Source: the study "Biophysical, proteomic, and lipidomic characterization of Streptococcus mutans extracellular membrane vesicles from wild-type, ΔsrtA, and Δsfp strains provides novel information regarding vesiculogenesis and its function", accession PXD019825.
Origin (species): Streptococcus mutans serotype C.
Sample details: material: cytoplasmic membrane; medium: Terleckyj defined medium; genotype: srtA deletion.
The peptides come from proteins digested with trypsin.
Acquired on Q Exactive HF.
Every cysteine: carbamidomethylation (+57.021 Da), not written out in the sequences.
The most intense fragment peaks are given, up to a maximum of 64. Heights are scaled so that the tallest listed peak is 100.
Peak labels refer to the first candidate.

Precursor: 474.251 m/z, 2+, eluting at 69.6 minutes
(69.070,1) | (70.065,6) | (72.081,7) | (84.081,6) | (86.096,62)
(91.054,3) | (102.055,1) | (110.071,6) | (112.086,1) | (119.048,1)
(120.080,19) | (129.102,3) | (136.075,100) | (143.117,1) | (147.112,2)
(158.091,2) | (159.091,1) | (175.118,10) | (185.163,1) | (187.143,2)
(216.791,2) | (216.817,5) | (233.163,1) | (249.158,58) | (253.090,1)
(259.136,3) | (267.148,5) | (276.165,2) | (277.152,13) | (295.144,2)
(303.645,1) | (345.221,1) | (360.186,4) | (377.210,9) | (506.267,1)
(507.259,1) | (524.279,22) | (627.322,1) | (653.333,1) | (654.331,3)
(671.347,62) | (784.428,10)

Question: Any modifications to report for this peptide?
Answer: No, there is none to report.

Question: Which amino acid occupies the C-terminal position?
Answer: Arginine, R.

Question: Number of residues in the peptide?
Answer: The peptide is 7 residues long.

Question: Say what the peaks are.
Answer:
y1 +R 175.118
y2 +T 276.165
y3 +T 377.210
y4 +F 524.279
y5 +F 671.347
y6 +L 784.428
b2 +YL 277.152
y1-NH3 158.091
y2-NH3 259.136
y3-NH3 360.186
y4-H2O 506.267
y5-H2O 653.333
a2 249.158
internal-FF-CO 267.148
internal-FF 295.144
Imm-L/I 86.096
Imm-R-NH3 112.086
Imm-F 120.080
Imm-Y 136.075

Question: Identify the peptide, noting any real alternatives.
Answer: YLFFTTR
ID confidence: almost certain